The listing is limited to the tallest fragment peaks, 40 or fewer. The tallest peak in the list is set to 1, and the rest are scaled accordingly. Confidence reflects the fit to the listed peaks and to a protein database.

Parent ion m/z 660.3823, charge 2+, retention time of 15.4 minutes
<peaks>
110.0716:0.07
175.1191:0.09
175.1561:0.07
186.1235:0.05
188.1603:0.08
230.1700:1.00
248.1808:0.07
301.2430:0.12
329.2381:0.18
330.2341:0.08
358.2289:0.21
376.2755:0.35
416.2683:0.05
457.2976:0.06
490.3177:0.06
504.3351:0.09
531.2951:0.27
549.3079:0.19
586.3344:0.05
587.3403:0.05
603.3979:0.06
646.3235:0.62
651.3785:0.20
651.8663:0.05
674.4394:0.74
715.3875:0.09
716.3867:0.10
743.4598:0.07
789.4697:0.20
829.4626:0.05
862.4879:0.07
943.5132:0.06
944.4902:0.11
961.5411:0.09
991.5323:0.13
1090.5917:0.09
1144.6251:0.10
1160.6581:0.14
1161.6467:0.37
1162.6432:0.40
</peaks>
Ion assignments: 376.2755 (y1), 504.3351 (y2), 674.4394 (y4), 789.4697 (y5), 991.5323 (y7), 329.2381 (b1), 416.2683 (b2), 531.2951 (b3), 646.3235 (b4), 944.4902 (b7), 301.2430 (a1), 651.3785 (parent-H2O²⁺), 651.8663 (parent-NH3²⁺), 230.1700 (whole tag)
Ranked matches:
1. [TMT6plex]-VSDN[Deamidated]GLQK[TMT6plex], 99%
Mods: a TMT 6/10/11-plex tag on the N-terminus, deamidation on N4 and a TMT 6/10/11-plex tag on K8 | Elemental formula: C51[13C]8H100N12[15N]2O19 | Monoisotopic mass: 1318.7498 Da | Precursor mass error: +0.2 ppm | Intensity explained: 59% | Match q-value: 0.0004 | Protein match: Hexokinase-2 (HK2, A0A8V0ZAR2) | Location: 430-437 | Taxon: Gallus gallus | Measured neutral mass: 1318.750 Da | Order not fixed by the main ion series: G5-L6

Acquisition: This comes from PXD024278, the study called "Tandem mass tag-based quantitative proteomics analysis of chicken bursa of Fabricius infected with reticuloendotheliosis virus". The sample was sourced from Gallus gallus. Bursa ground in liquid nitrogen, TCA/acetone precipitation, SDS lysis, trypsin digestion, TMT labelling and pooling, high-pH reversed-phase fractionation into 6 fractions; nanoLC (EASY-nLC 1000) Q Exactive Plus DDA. Digestion was done with trypsin. Spectra from Q Exactive Plus, fragmentation method HCD.